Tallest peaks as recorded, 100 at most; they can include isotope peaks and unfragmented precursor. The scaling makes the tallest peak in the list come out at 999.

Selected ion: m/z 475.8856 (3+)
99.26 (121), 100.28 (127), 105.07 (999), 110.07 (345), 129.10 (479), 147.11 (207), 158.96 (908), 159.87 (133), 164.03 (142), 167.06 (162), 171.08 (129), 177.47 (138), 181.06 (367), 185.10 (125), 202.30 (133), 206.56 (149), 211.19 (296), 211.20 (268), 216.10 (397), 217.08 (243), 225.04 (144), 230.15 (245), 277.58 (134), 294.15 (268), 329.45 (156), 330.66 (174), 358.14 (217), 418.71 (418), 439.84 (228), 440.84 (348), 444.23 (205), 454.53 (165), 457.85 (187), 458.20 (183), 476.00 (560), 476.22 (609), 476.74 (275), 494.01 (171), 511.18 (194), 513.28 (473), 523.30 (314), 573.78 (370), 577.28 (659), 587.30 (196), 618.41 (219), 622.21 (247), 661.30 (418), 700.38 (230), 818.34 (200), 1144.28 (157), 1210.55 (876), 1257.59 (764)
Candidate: SQDEEHIGHVM[+15.9949]K, 90%
Chemical formula: C58H92N18O22S; Monoisotopic mass: 1424.6354 Da; Mass error: -0.3 ppm; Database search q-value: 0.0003; Source protein: Uncharacterized protein (NVIE_010650, A0A060HNZ6); Organism: Nitrososphaera viennensis; Precursor neutral mass: 1424.635 Da
Fragment annotation:
110.07,imm(H)
129.10,y1-H2O
147.11,y1
216.10,b2
230.15,y2-CH4SO
294.15,y2
511.18,int DEEH
523.30,y5-CH4SO
587.30,y5
661.30,y11-NH3(2+)
700.38,y6
1210.55,y10

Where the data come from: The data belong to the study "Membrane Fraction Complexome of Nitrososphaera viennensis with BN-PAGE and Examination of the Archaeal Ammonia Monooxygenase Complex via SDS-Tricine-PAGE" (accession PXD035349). The biological source of the sample is Nitrososphaera viennensis EN76. Recorded for this sample: strain: EN76; material: membrane fraction; medium: freshwater medium with ammonium chloride and pyruvate; setting: continuous bioreactor culture; extract: n-dodecyl-beta-D-maltoside solubilised membrane proteins, gel bands. Proteolysis: trypsin. Measured on Q Exactive HF. Fragment peaks have been charge-reduced to 1+ wherever their charge could be determined.